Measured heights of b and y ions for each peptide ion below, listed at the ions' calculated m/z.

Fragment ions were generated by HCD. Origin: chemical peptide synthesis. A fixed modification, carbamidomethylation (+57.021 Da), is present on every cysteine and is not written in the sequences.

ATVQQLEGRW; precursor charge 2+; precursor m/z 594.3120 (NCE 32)
m/z 173.09 (21) = b2
m/z 205.10 (7) = y1
m/z 361.20 (4) = y2
m/z 400.22 (6) = b4
m/z 418.22 (40) = y3
m/z 458.74 (3) = y7++
m/z 508.27 (3) = y8++
m/z 528.28 (5) = b5
m/z 547.26 (47) = y4
m/z 641.36 (3) = b6
m/z 660.35 (67) = y5
m/z 770.40 (10) = b7
m/z 788.40 (100) = y6
m/z 916.46 (90) = y7
m/z 983.53 (6) = b9
m/z 1015.53 (35) = y8

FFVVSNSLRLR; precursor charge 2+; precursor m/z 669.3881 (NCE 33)
m/z 175.12 (34) = y1
m/z 288.20 (7) = y2
m/z 295.14 (100) = b2
m/z 379.74 (2) = y6++
m/z 394.21 (35) = b3
m/z 423.25 (4) = y7++
m/z 444.30 (2) = y3
m/z 472.79 (9) = y8++
m/z 493.28 (3) = b4
m/z 522.32 (24) = y9++
m/z 557.39 (2) = y4
m/z 595.85 (20) = y10++
m/z 644.42 (4) = y5
m/z 758.46 (6) = y6
m/z 845.50 (20) = y7
m/z 944.56 (19) = y8
m/z 1043.63 (11) = y9
m/z 1050.57 (8) = b9
m/z 1163.66 (6) = b10
m/z 1190.70 (1) = y10

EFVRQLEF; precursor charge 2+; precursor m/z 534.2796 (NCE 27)
m/z 166.09 (100) = y1
m/z 277.12 (76) = b2
m/z 295.13 (10) = y2
m/z 330.68 (2) = b5++
m/z 376.19 (1) = b3
m/z 387.22 (5) = b6++
m/z 408.21 (1) = y3
m/z 451.74 (5) = b7++
m/z 532.29 (6) = b4
m/z 660.35 (17) = b5
m/z 692.37 (23) = y5
m/z 773.43 (54) = b6
m/z 791.44 (35) = y6
m/z 902.47 (79) = b7
m/z 938.51 (2) = y7

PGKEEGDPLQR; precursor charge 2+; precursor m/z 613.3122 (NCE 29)
m/z 155.08 (6) = b2
m/z 175.12 (10) = y1
m/z 283.18 (17) = b3
m/z 303.18 (2) = y2
m/z 412.22 (20) = b4
m/z 513.31 (100) = y4
m/z 536.28 (32) = y9++
m/z 541.26 (12) = b5
m/z 564.79 (30) = y10++
m/z 628.34 (5) = y5
m/z 685.36 (24) = y6
m/z 713.31 (46) = b7
m/z 814.41 (30) = y7
m/z 943.45 (45) = y8
m/z 1051.51 (4) = b10
m/z 1071.54 (4) = y9
m/z 1128.56 (10) = y10

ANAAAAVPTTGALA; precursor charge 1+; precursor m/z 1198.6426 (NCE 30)
m/z 186.09 (3) = b2
m/z 203.14 (2) = y2
m/z 257.12 (10) = b3
m/z 328.16 (20) = b4
m/z 399.20 (22) = b5
m/z 432.25 (8) = y5
m/z 470.24 (46) = b6
m/z 533.29 (2) = y6
m/z 569.30 (20) = b7
m/z 630.35 (100) = y7
m/z 729.41 (11) = y8
m/z 868.45 (1) = b10
m/z 996.51 (2) = b12